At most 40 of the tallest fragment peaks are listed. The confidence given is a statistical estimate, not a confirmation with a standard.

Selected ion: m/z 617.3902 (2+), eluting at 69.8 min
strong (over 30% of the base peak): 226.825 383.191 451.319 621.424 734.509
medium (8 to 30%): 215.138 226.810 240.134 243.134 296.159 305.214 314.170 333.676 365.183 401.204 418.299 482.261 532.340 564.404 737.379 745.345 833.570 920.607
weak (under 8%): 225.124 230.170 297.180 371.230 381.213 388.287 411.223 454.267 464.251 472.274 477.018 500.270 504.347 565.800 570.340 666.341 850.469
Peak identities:
215.14: a(2)
225.12: b(2)-18
243.13: b(2)
296.16: b(3)-18
305.21: tag ion
314.17: b(3)
371.23: internal-IASV
383.19: b(4)-18
401.20: b(4)
451.32: y(1)
472.27: a(5)
482.26: b(5)-18
500.27: b(5)
564.40: y(2)
621.42: y(3)
734.51: y(4)
833.57: y(5)
920.61: y(6)
Candidate sequences:
1) EIASVLGIK[TMTpro] (0.99)
Mods: a TMTpro tag on K9; Molecular formula: C50[13C]7H101N11[15N]2O16; Monoisotopic mass: 1232.7665 Da; Cleavages seen: 7 of 8; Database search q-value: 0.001; Taxon: Bdellovibrio bacteriovorus; Residues the ladder does not order: E1-I2

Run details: The digest was prepared with trypsin. For these measurements the instrument was Orbitrap Fusion Lumos.